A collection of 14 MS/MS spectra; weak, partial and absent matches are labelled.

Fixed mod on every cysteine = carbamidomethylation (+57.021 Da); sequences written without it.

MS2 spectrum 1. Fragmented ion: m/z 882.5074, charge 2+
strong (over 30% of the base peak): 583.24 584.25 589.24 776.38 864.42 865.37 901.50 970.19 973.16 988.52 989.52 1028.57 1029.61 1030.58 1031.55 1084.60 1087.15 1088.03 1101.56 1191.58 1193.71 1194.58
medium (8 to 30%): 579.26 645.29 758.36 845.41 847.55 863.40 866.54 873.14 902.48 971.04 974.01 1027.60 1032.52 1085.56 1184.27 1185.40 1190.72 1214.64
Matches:
  SLDSFLLSPEAAVGLLK(+4): 90%
Source protein: Transportin-3 (TNPO3, Q9Y5L0)
Location: 547-563
Species: Homo sapiens
Measured neutral mass: 1763.000 Da
Residues whose order the peaks leave open: S1-F5, P9-K17
Peak annotations: 645.29 is b6-H2O | 758.36 is b7-H2O | 776.38 is b7 | 845.41 is b8-H2O | 863.40 is b8 | 901.50 is y9 | 902.48 is y9 13C | 988.52 is y10 | 989.52 is y10 13C | 1101.56 is y11 | 1214.64 is y12

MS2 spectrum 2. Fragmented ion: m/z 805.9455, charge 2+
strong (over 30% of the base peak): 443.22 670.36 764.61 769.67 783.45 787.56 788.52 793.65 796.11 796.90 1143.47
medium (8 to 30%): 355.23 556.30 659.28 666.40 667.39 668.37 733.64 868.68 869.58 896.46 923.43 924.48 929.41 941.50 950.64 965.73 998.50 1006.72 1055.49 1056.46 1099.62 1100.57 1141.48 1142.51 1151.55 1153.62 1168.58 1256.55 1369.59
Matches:
  QLILSCLLNICQK(+8): 99%
Source protein: HEAT repeat-containing protein 1 (HEATR1, Q9H583)
Location: 1253-1265
Species: Homo sapiens
Measured neutral mass: 1609.876 Da
Residues whose order the peaks leave open: Q1-L2, C11-K13
Peak annotations: 355.23 is b3 | 443.22 is y3 | 556.30 is y4 | 670.36 is y5 | 783.45 is y6 | 896.46 is y7 | 923.43 is b8-H2O | 924.48 is b8-NH3 | 941.50 is b8 | 1055.49 is b9 | 1056.46 is y8 | 1143.47 is y9 | 1151.55 is b10-NH3 | 1168.58 is b10 | 1256.55 is y10 | 1369.59 is y11

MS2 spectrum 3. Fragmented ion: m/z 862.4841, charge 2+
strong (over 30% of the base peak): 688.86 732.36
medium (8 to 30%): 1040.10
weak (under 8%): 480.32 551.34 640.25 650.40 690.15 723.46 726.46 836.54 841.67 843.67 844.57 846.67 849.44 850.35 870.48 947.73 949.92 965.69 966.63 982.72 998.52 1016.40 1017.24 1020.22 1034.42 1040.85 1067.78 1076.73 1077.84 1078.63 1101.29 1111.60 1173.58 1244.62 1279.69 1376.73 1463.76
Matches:
  FLSPPALQGYVAWLR(+6): 99%
Source protein: Myb-binding protein 1A (MYBBP1A, Q9BQG0)
Location: 397-411
Species: Homo sapiens
Measured neutral mass: 1722.954 Da
Residues whose order the peaks leave open: F1-L2, P5-A6, G9-Y10, W13-R15
Peak annotations: 480.32 is y3 | 551.34 is y4 | 640.25 is y11²⁺ | 650.40 is y5 | 688.86 is y12²⁺ | 726.46 is b7 | 732.36 is y13²⁺ | 836.54 is b8-H2O | 870.48 is y7 | 998.52 is y8 | 1111.60 is y9 | 1173.58 is b11 | 1244.62 is b12 | 1279.69 is y11 | 1376.73 is y12 | 1463.76 is y13

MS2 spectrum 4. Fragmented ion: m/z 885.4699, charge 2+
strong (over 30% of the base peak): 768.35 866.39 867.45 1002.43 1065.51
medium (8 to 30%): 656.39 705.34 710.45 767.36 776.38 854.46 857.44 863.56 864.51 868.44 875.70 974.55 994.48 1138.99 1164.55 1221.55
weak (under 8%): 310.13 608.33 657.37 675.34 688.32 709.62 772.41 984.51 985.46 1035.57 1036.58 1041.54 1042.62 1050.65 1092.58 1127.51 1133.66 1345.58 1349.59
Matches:
  YAWQGVALLPFVDER(+6): 99%
Source protein: 5'-3' exoribonuclease 2 (XRN2, Q9H0D6)
Location: 642-656
Species: Homo sapiens
Measured neutral mass: 1768.925 Da
Residues whose order the peaks leave open: Y1-W3, P10-V12, E14-R15
Peak annotations: 310.13 is y2 | 675.34 is y12²⁺ | 688.32 is b6-NH3 | 705.34 is b6 | 768.35 is y6 | 776.38 is b7 | 974.55 is a9 | 984.51 is b9-H2O | 994.48 is y8 | 1002.43 is b9 | 1065.51 is y9 | 1164.55 is y10 | 1221.55 is y11 | 1345.58 is b12 | 1349.59 is y12

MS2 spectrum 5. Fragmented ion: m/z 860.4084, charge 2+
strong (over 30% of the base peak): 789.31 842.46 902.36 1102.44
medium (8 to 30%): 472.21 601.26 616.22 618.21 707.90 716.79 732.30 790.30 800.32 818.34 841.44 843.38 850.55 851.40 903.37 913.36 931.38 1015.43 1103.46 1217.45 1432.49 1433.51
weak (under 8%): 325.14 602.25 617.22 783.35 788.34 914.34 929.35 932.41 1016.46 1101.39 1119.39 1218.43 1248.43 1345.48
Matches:
  WTSQDSLLGMEFSGR(+6): 99%
Source protein: Fatty acid synthase (FASN, P49327)
Location: 1592-1606
Species: Homo sapiens
Measured neutral mass: 1718.802 Da
Residues whose order the peaks leave open: W1-T2, S13-R15
Peak annotations: 325.14 is y3 | 472.21 is y4 | 601.26 is y5 | 602.25 is y5 13C | 618.21 is b5 | 707.90 is y13-H2O²⁺ | 716.79 is y13²⁺ | 732.30 is y6 | 789.31 is y7 | 790.30 is y7 13C | 800.32 is b7-H2O | 818.34 is b7 | 902.36 is y8 | 903.37 is y8 13C | 913.36 is b8-H2O | 931.38 is b8 | 932.41 is b8 13C | 1015.43 is y9 | 1016.46 is y9 13C | 1101.39 is b10-H2O | 1102.44 is y10 | 1103.46 is y10 13C | 1119.39 is b10 | 1217.45 is y11 | 1218.43 is y11 13C | 1248.43 is b11 | 1345.48 is y12 | 1432.49 is y13 | 1433.51 is y13 13C

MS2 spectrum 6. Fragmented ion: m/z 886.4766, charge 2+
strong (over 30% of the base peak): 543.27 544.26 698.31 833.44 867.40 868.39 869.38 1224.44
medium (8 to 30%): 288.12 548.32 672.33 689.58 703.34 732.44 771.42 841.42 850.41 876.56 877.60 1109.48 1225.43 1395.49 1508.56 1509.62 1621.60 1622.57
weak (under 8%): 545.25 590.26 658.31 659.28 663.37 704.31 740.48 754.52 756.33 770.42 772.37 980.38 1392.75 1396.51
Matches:
  R(+6)GPCIIYNEDNGIIK(+4): 99%
Source protein: Large ribosomal subunit protein uL4 (RPL4, P36578)
Location: 205-219
Species: Homo sapiens
Measured neutral mass: 1770.939 Da
Residues whose order the peaks leave open: R1-I5, Y7-N8, N11-G12
Peak annotations: 548.32 is y5 | 590.26 is b5 | 663.37 is y6 | 698.31 is b12²⁺ | 703.34 is b6 | 704.31 is b6 13C | 980.38 is b8 | 1109.48 is b9 | 1224.44 is b10 | 1225.43 is b10 13C | 1395.49 is b12 | 1396.51 is b12 13C | 1508.56 is b13 | 1509.62 is b13 13C | 1621.60 is b14 | 1622.57 is b14 13C

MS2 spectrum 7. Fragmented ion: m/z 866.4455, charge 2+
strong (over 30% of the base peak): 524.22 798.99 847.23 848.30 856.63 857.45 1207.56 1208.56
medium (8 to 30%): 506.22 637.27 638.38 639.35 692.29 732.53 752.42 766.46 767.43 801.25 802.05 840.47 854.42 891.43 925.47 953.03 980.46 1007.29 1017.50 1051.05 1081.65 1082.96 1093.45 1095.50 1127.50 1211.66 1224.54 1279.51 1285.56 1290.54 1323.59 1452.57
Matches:
  EALQYFYFLR(+6)DEK(+4): 90%
Source protein: Nuclear pore complex protein Nup93 (NUP93, Q8N1F7)
Location: 546-558
Species: Homo sapiens
Measured neutral mass: 1730.876 Da
Residues whose order the peaks leave open: E1-A2, L3-Q4, Y7-D11, E12-K13
Peak annotations: 766.46 is y11²⁺ | 980.46 is y7 | 1127.50 is y8 | 1290.54 is y9 | 1452.57 is b11

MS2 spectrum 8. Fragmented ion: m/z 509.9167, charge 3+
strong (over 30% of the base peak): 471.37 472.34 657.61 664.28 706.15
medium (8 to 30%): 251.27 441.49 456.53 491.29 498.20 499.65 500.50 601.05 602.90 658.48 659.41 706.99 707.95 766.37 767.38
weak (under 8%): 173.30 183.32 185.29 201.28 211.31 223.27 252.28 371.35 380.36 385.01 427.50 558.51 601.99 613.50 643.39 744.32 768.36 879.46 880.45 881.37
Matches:
  LPLCEMHYALDR(+10): 99%
Source protein: Probable helicase with zinc finger domain (HELZ, P42694)
Location: 598-609
Species: Homo sapiens
Measured neutral mass: 1526.728 Da
Residues whose order the peaks leave open: C4-E5, Y8-A9, L10-D11
Peak annotations: 185.29 is y1 | 211.31 is b2 | 441.49 is b7²⁺ | 558.51 is b9²⁺ | 602.90 is y9²⁺ | 613.50 is b5 | 659.41 is y10²⁺ | 707.95 is y11²⁺ | 744.32 is b6 | 766.37 is y6-H2O | 767.38 is y6-H2O 13C | 881.37 is b7

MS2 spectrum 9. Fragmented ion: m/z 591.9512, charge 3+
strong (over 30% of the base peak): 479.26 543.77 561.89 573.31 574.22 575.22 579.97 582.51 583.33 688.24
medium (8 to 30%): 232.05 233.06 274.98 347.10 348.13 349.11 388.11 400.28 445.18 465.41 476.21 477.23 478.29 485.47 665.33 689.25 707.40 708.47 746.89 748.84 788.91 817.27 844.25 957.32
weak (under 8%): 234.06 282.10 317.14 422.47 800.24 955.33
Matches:
  VVHSYEELEENYTR(+6): 80%
Measured neutral mass: 1772.832 Da
Peak annotations: 282.10 is y2 | 422.47 is b7²⁺ | 445.18 is y3 | 479.26 is b8²⁺ | 543.77 is b9²⁺ | 665.33 is b11²⁺ | 688.24 is y5 | 689.25 is y5 13C | 746.89 is b12²⁺ | 800.24 is y6-NH3 | 817.27 is y6 | 844.25 is b7 | 957.32 is b8

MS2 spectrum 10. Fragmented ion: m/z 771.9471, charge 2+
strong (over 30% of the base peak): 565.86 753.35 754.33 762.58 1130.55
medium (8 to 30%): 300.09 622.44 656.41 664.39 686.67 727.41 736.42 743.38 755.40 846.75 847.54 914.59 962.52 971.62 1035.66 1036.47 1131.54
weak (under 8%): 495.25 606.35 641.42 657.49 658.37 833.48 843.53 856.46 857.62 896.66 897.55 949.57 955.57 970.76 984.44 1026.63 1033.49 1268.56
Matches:
  GIEIPAEKVFLAQK: 99%
Measured neutral mass: 1541.880 Da
Residues whose order the peaks leave open: K8-V9, F10-A12, Q13-K14
Peak annotations: 300.09 is b3 | 565.86 is y10²⁺ | 606.35 is y5 | 622.44 is y11²⁺ | 686.67 is y12²⁺ | 743.38 is y13²⁺ | 762.58 is p-H2O²⁺ | 833.48 is y7 | 962.52 is y8 | 1033.49 is y9 | 1130.55 is y10 | 1131.54 is y10 13C | 1268.56 is b12

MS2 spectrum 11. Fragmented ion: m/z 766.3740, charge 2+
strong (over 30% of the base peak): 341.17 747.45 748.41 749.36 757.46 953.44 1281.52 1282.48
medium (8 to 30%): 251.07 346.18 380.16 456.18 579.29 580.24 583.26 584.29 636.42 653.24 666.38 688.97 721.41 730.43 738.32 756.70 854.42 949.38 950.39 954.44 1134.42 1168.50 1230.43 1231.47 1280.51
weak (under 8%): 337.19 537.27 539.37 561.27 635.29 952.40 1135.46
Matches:
  HLFGQPNSAYDFK(+8): 99%
Source protein: Structural maintenance of chromosomes protein 2 (SMC2, O95347)
Location: 946-958
Species: Homo sapiens
Measured neutral mass: 1530.733 Da
Residues whose order the peaks leave open: H1-L2, S8-A9, Y10-D11, F12-K13
Peak annotations: 251.07 is b2 | 341.17 is b6²⁺ | 380.16 is b3-H2O | 539.37 is y9²⁺ | 580.24 is y4 | 583.26 is b5 | 584.29 is b5 13C | 738.32 is y6 | 757.46 is p-H2O²⁺ | 949.38 is y8 | 950.39 is y8 13C | 952.40 is b9 | 1134.42 is y10 | 1135.46 is y10 13C | 1230.43 is b11 | 1231.47 is b11 13C | 1281.52 is y11 | 1282.48 is y11 13C

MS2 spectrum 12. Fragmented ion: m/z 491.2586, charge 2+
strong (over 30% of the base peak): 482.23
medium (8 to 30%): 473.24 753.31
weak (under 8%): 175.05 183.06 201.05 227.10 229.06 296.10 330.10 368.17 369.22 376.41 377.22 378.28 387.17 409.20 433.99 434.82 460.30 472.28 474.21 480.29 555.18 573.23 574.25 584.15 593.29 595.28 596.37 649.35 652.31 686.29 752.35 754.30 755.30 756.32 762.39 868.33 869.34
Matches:
  IDTGWLDR(+6): 99%
Source protein: Acetyl-CoA carboxylase 1 (ACACA, Q13085)
Location: 608-615
Species: Homo sapiens
Measured neutral mass: 980.503 Da
Residues whose order the peaks leave open: D7-R8
Peak annotations: 229.06 is b2 | 296.10 is y2 | 330.10 is b3 | 368.17 is y6-H2O²⁺ | 377.22 is y6²⁺ | 387.17 is b4 | 409.20 is y3 | 482.23 is p-H2O²⁺ | 573.23 is b5 | 574.25 is b5 13C | 595.28 is y4 | 596.37 is y4 13C | 652.31 is y5 | 753.31 is y6 | 754.30 is y6 13C | 868.33 is y7 | 869.34 is y7 13C

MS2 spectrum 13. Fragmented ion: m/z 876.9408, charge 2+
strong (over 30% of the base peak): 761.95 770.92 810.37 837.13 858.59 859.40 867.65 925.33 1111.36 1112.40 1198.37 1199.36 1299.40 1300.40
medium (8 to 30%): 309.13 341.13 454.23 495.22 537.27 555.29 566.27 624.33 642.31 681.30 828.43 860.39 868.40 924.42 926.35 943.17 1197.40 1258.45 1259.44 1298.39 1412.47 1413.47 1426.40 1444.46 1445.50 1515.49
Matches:
  VLQLTSWDEDAWASK(+4): 99%
Source protein: Vinculin (VCL, P18206)
Location: 247-261
Species: Homo sapiens
Measured neutral mass: 1751.867 Da
Residues whose order the peaks leave open: V1-L2, S14-K15
Peak annotations: 309.13 is y3 | 341.13 is b3 | 454.23 is b4 | 495.22 is y4 | 537.27 is b5-H2O | 555.29 is b5 | 566.27 is y5 | 624.33 is b6-H2O | 642.31 is b6 | 681.30 is y6 | 761.95 is y13-H2O²⁺ | 770.92 is y13²⁺ | 810.37 is y7 | 828.43 is b7 | 867.65 is p-H2O²⁺ | 925.33 is y8 | 943.17 is b8 | 1111.36 is y9 | 1112.40 is y9 13C | 1198.37 is y10 | 1199.36 is y10 13C | 1258.45 is b11 | 1259.44 is b11 13C | 1299.40 is y11 | 1300.40 is y11 13C | 1412.47 is y12 | 1413.47 is y12 13C | 1426.40 is b12-H2O | 1444.46 is b12 | 1445.50 is b12 13C | 1515.49 is b13

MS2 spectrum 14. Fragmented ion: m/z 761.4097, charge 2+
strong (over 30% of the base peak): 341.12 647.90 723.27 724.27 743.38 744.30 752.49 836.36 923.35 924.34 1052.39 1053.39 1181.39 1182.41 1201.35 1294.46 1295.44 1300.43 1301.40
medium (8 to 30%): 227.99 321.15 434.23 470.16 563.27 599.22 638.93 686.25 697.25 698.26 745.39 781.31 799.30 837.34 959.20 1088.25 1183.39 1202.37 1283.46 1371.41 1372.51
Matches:
  NILEESLCELVAK(+4): 99%
Source protein: DNA-dependent protein kinase catalytic subunit (PRKDC, P78527)
Location: 2335-2347
Species: Homo sapiens
Measured neutral mass: 1520.805 Da
Residues whose order the peaks leave open: N1-I2, A12-K13
Peak annotations: 227.99 is b2 | 321.15 is y3 | 341.12 is b3 | 434.23 is y4 | 470.16 is b4 | 563.27 is y5 | 599.22 is b5 | 638.93 is y11-H2O²⁺ | 647.90 is y11²⁺ | 686.25 is b6 | 723.27 is y6 | 724.27 is y6 13C | 752.49 is p-H2O²⁺ | 781.31 is b7-H2O | 799.30 is b7 | 836.36 is y7 | 837.34 is y7 13C | 923.35 is y8 | 924.34 is y8 13C | 959.20 is b8 | 1052.39 is y9 | 1053.39 is y9 13C | 1088.25 is b9 | 1181.39 is y10 | 1182.41 is y10 13C | 1201.35 is b10 | 1202.37 is b10 13C | 1283.46 is b11-NH3 | 1294.46 is y11 | 1295.44 is y11 13C | 1300.43 is b11 | 1301.40 is b11 13C

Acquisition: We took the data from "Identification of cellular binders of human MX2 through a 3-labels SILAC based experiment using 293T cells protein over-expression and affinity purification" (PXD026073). The specimen is from Homo sapiens. Protein cleavage by trypsin. MS/MS acquired on LTQ Orbitrap Velos. MS2 resolution: low (0.5 m/z tolerance).